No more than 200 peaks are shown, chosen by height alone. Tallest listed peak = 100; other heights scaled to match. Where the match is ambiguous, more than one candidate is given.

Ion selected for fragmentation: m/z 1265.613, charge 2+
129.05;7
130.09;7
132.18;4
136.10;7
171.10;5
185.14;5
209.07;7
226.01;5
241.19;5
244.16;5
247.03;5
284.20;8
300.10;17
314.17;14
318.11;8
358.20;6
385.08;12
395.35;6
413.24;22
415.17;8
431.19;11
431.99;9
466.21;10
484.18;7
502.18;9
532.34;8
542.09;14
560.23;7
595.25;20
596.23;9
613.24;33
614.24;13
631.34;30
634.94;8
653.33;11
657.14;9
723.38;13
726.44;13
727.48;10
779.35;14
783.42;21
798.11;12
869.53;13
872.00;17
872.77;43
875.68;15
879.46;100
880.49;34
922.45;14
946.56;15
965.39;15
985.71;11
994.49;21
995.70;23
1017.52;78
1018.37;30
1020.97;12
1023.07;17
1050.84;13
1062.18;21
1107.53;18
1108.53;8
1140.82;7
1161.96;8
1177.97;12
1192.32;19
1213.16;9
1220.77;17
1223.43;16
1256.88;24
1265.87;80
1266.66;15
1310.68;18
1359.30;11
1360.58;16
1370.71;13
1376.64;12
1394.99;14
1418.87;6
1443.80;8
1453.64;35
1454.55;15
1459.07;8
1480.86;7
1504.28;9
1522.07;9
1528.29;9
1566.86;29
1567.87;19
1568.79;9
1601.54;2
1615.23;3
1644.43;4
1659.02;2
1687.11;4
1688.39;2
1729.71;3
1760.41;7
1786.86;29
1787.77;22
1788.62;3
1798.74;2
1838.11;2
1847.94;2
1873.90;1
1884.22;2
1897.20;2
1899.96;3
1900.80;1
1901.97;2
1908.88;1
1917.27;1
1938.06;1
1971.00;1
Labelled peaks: y2 (284.20), y5 (653.33), y7 (879.46), y8 (994.49), y9 (1107.53), y12 (1453.64), y13 (1566.86), y14 (1729.71), y15 (1786.86), y16 (1899.96), y17 (1971.00), b3 (318.11), b4 (431.19), b5 (560.23), b6 (631.34), y1-H2O (129.05), y3-NH3 (395.35), b3-H2O (300.10), b4-H2O (413.24), b6-H2O (613.24), b7-H2O (726.44), b8-H2O (783.42), b9-H2O (946.56), a5 (532.34), precursor-H2O++ (1256.88), immonium Y (136.10), b6-H2O iso1 (614.24), y7 iso1 (880.49), y9 iso1 (1108.53), y12 iso1 (1454.55), y13 iso1 (1567.87), y15 iso1 (1787.77), y16 iso1 (1900.80)
Best hit: ESTLEAIGYICQDIDPEQLQHK (confidence 0.99)
Chemical formula: C109H172N28O39S
Calculated monoisotopic mass: 2529.2057 Da
Matched intensity: 39%
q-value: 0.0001
Observed mass: 2529.211 Da
Stretches of unproven order: E1-T3, C11-D13, P16-E17, Q18-Q20, H21-K22

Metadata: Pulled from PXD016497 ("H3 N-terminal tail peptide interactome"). Sample species: Xenopus laevis. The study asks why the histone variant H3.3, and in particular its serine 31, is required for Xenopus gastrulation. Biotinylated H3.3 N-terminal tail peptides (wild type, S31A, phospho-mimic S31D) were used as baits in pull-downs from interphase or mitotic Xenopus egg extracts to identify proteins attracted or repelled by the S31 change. Sample conditions: material: egg extract; extract: biotinylated H3.3 N-terminal tail peptide pull-down, streptavidin beads. Enzyme: trypsin. The fragmentation method was HCD, and the measurements were made on Orbitrap Fusion. Fragment tolerance: 0.5 m/z.